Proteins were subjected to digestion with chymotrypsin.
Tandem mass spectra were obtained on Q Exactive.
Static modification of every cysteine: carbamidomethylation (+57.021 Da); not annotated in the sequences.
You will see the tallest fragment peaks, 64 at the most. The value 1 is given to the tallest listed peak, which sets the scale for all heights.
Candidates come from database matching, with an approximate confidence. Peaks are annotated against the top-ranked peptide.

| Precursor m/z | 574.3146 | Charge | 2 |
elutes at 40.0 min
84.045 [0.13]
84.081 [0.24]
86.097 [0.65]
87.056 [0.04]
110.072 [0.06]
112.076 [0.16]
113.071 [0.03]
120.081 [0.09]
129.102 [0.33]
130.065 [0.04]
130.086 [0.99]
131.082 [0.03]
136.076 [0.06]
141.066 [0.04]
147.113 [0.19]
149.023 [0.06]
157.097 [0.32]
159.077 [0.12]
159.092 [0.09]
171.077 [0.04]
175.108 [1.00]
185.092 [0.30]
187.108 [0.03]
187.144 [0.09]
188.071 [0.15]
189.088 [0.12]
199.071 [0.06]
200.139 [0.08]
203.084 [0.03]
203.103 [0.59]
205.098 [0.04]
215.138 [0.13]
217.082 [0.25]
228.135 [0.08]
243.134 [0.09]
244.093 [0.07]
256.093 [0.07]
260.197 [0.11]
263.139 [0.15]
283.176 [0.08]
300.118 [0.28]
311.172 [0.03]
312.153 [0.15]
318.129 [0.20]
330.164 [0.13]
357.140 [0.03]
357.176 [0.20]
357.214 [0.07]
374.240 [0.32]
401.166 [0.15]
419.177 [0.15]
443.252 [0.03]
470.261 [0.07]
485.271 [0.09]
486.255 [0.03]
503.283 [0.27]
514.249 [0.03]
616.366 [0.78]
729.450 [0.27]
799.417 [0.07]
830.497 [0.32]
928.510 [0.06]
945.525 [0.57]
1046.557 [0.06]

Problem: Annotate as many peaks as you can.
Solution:
imm E-H2O 84.045
imm K-NH3 84.081
imm L/I 86.097
imm N 87.056
y1-H2O 129.102
y1-NH3 130.086
y1 147.113
a2 175.108
b2-H2O 185.092
internal-TI-CO 187.144
internal-TD-CO 189.088
internal-TD-H2O 199.071
internal-NL-CO 200.139
b2 203.103
internal-TI 215.138
internal-TD 217.082
internal-NL 228.135
internal-LE 243.134
internal-EN 244.093
y2 260.197
b3-H2O 300.118
internal-DTI-H2O 312.153
b3 318.129
internal-DTI 330.164
internal-LEN 357.176
y3-NH3 357.214
y3 374.240
b4-H2O 401.166
b4 419.177
internal-DTIL 443.252
internal-ILEN 470.261
y4-H2O 485.271
y4-NH3 486.255
y4 503.283
b5-H2O 514.249
y5 616.366
y6 729.450
y7 830.497
y8 945.525

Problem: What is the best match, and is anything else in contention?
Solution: TTDTILENLK
Chance of being right: 99%
Lower-ranked matches: none close

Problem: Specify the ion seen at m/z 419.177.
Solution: The ion observed at m/z 419.177 is b4. It represents the first 4 residues (TTDT), charge 1+.